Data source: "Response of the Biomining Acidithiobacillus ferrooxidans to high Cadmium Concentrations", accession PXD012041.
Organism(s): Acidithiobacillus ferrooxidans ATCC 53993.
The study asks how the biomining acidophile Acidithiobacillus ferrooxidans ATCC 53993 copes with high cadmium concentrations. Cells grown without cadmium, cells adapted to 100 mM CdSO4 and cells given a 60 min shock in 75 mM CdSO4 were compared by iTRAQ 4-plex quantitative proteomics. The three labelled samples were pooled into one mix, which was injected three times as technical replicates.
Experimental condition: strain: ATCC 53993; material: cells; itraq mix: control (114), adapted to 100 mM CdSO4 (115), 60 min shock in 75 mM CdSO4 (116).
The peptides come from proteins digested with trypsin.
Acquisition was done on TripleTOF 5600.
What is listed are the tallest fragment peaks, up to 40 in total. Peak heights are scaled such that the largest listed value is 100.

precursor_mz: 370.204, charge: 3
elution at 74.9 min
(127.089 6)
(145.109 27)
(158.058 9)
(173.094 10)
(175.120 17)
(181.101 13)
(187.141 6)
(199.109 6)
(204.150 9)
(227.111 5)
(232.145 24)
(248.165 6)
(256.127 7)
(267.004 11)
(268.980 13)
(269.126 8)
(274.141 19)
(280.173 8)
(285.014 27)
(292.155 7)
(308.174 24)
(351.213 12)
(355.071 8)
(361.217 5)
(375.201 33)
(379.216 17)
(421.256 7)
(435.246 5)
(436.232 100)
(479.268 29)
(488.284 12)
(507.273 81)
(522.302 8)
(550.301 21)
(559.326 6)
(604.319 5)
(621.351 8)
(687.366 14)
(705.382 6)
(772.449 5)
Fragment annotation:
mz,ion
175.120,y1
375.201,y3
488.284,y4
559.326,y5
308.174,b1
421.256,b2
550.301,b3
522.302,a3
145.109,tag ion
Best candidate: (itraq4)-YLEAIAER
Posterior probability: 99%
Modifications: an iTRAQ 4-plex tag on the N-terminus; Chemical formula: C47[13C]3H81N12[15N]O15; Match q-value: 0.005; Measured neutral mass: 1107.590 Da; Order taken from the database: A6-E7